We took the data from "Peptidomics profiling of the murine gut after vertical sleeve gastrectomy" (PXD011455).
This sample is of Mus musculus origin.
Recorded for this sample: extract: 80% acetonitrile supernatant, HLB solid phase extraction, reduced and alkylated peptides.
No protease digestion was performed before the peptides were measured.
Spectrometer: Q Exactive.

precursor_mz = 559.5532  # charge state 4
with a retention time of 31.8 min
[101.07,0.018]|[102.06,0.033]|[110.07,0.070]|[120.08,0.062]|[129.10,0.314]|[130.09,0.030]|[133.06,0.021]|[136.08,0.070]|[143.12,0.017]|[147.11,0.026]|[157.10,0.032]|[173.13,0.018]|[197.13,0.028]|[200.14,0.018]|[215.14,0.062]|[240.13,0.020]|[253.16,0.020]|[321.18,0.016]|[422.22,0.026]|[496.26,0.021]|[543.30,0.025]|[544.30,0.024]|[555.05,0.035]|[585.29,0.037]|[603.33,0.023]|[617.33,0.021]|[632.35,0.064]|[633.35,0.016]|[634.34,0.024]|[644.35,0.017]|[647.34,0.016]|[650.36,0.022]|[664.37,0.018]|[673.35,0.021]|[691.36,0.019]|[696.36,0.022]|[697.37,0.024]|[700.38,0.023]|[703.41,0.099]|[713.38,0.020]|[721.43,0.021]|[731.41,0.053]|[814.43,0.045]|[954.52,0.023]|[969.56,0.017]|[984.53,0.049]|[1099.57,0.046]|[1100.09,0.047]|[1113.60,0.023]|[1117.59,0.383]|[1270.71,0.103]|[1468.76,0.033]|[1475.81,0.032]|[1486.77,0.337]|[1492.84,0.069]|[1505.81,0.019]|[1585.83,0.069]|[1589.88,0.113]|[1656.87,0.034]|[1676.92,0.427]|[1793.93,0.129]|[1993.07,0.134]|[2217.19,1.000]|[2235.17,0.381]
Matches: {"ELAKHAVSEGTKAVTKYTSSK": "99%"}
Modified residues: none | Formula: C97H163N27O33 | Calculated monoisotopic mass: 2234.1907 Da | Share of listed intensity explained: 38%
Assignments:
[101.07,0.018] "?"|[102.06,0.033] "a1"|[110.07,0.070] "imm. H"|[120.08,0.062] "?"|[129.10,0.314] "y1-H2O"|[130.09,0.030] "y1-NH3"|[133.06,0.021] "?"|[136.08,0.070] "imm. Y"|[143.12,0.017] "?"|[147.11,0.026] "y1"|[157.10,0.032] "?"|[173.13,0.018] "?"|[197.13,0.028] "?"|[200.14,0.018] "?"|[215.14,0.062] "a2"|[240.13,0.020] "?"|[253.16,0.020] "?"|[321.18,0.016] "y3"|[422.22,0.026] "y4"|[496.26,0.021] "y14 3+"|[543.30,0.025] "?"|[544.30,0.024] "?"|[555.05,0.035] "parent-H2O 4+"|[585.29,0.037] "y5"|[603.33,0.023] "?"|[617.33,0.021] "b12-H2O 2+"|[632.35,0.064] "b6-H2O"|[633.35,0.016] "?"|[634.34,0.024] "?"|[644.35,0.017] "?"|[647.34,0.016] "?"|[650.36,0.022] "b6"|[664.37,0.018] "?"|[673.35,0.021] "?"|[691.36,0.019] "y13-H2O 2+"|[696.36,0.022] "y6-NH3"|[697.37,0.024] "?"|[700.38,0.023] "y13 2+"|[703.41,0.099] "?"|[713.38,0.020] "y6"|[721.43,0.021] "?"|[731.41,0.053] "b7-H2O"|[814.43,0.045] "y7"|[954.52,0.023] "?"|[969.56,0.017] "?"|[984.53,0.049] "y9"|[1099.57,0.046] "?"|[1100.09,0.047] "?"|[1113.60,0.023] "?"|[1117.59,0.383] "?"|[1270.71,0.103] "y12"|[1468.76,0.033] "y14-H2O"|[1475.81,0.032] "?"|[1486.77,0.337] "y14"|[1492.84,0.069] "?"|[1505.81,0.019] "b15-NH3"|[1585.83,0.069] "y15"|[1589.88,0.113] "?"|[1656.87,0.034] "y16"|[1676.92,0.427] "?"|[1793.93,0.129] "y17"|[1993.07,0.134] "y19"|[2217.19,1.000] "?"|[2235.17,0.381] "?"